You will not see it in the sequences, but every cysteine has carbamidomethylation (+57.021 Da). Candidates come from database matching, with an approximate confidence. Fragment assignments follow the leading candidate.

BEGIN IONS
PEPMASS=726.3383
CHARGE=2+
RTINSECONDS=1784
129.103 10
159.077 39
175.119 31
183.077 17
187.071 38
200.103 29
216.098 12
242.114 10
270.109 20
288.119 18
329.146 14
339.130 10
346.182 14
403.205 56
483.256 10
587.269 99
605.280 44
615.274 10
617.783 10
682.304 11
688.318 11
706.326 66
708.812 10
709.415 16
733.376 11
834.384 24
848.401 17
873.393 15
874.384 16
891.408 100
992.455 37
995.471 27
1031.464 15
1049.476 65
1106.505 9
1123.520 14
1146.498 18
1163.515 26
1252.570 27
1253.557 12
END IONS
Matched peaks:
733.38: y6
848.40: y7 +D
995.47: y8 +F
1123.52: y9 +Q
1252.57: y10 +E
200.10: b2 +AQ
329.15: b3 +E
129.10: y1-18
1106.51: y9-17
617.78: y10-18^2+
682.30: y11-17^2+
183.08: b2-17
Call: AQEQFDEEEAKK
Confidence: 0.90
Modifications: none
Theoretical neutral mass: 1450.6576 Da
Precursor error: +3.1 ppm
Explained intensity: 19%
Cleavages seen: 5 of 11
Taxon: Segatella baroniae
Precursor neutral mass: 1450.662 Da
Residues the ladder does not order: A1-Q2, E7-K12

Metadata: Sample from Segatella baroniae B14. Sample conditions: strain: B14; material: cells; medium: M2-B. The proteins underwent trypsin digestion. Spectra from Q Exactive HF, fragmentation method HCD.